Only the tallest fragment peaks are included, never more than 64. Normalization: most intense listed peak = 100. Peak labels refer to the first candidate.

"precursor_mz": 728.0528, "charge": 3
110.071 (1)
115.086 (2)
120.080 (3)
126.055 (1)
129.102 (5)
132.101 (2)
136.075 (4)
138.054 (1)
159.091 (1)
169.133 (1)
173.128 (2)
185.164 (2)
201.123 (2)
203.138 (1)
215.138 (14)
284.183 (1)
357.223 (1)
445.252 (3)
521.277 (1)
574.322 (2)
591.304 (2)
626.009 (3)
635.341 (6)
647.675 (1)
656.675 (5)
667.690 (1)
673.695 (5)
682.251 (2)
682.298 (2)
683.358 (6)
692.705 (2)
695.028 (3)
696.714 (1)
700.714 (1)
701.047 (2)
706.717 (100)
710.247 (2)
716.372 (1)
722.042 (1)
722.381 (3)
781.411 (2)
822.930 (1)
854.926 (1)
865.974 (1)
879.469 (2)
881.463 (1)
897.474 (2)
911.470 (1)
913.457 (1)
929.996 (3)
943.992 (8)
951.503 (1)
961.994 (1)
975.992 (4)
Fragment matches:
215.138	y(2)+
913.457	y(15)++
201.123	b(2)+
357.223	b(3)+
445.252	b(7)++
591.304	b(9)++
683.358	b(11)++
822.930	y(14)-H2O++
881.463	y(15)-CH4SO++
716.372	b(6)-NH3+
781.411	b(13)-NH3++
854.926	b(14)-NH3++
911.470	b(15)-NH3++
975.992	b(16)-NH3++
173.128	a(2)+
706.717	prec-CH4SO+++
722.042	prec-H2O+++
722.381	prec-NH3+++
136.075	Y immonium
First choice: SLRYNVRYELARGM[Oxidation]LEPV [fairly high, 90%]
Elemental formula: C96H156N28O28S; Calculated monoisotopic mass: 2181.1365 Da; Bond coverage: 6 of 17; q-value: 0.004; Measured neutral mass: 2181.137 Da; Stretches of unproven order: S1-L2, Y4-R7, Y8-E9, L10-A11, R12-E16, P17-V18

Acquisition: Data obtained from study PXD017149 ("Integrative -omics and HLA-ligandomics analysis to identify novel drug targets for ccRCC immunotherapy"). This sample is of Homo sapiens origin. HLA ligandomics of clear cell renal cell carcinoma tumors, paired non-tumor kidney tissue and benign tissues was used to find tumor-exclusive HLA-presented peptides. These were intersected with ccRCC-enriched pathway genes from transcriptomics to propose immunotherapy targets. Experimental condition: material: tumor tissue; clinical group: clear cell renal cell carcinoma; extract: HLA class II peptides (Tü39 and L243 immunoprecipitation). No enzymatic digestion preceded the measurement of these peptides. Mass spectrometer: LTQ Orbitrap. Fragmentation method: HCD.